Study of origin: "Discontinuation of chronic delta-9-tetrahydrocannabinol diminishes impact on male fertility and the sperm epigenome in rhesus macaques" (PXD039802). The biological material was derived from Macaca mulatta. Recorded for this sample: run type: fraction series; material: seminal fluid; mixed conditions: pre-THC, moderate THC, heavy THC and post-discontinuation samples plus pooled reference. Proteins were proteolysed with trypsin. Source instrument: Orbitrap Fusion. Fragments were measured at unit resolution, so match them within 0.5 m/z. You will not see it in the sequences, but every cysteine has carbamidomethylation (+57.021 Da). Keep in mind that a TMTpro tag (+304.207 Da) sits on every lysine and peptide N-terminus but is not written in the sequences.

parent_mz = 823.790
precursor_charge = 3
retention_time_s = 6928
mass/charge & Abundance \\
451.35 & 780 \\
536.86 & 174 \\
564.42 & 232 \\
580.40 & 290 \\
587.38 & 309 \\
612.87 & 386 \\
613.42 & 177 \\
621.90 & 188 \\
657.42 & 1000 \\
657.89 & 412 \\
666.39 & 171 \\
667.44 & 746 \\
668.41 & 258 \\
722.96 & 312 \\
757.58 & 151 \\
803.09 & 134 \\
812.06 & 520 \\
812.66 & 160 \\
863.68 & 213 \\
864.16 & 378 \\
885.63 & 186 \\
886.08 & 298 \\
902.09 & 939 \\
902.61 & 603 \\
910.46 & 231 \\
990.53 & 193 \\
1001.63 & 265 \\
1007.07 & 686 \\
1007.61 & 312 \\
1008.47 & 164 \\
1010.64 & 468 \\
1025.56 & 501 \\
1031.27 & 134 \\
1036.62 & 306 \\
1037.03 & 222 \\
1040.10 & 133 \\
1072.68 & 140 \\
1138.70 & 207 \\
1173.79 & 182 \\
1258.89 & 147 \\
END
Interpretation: ILLLDEATSALDNESEK [0.99]
Modified residues: only the fixed ones; Monoisotopic mass: 2468.3507 Da; Bond coverage: 10 of 16; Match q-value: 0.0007
Fragment assignments:
  451.35 y1
  536.86 b7++
  580.40 y2
  587.38 b8++
  621.90 b9-H2O++
  657.42 b10-H2O++
  666.39 b10++
  667.44 y3
  668.41 y3 13C
  722.96 b11++
  757.58 b4
  902.09 b14++
  910.46 y5
  1001.63 b6
  1025.56 y6
  1072.68 b7
  1138.70 y7
  1173.79 b8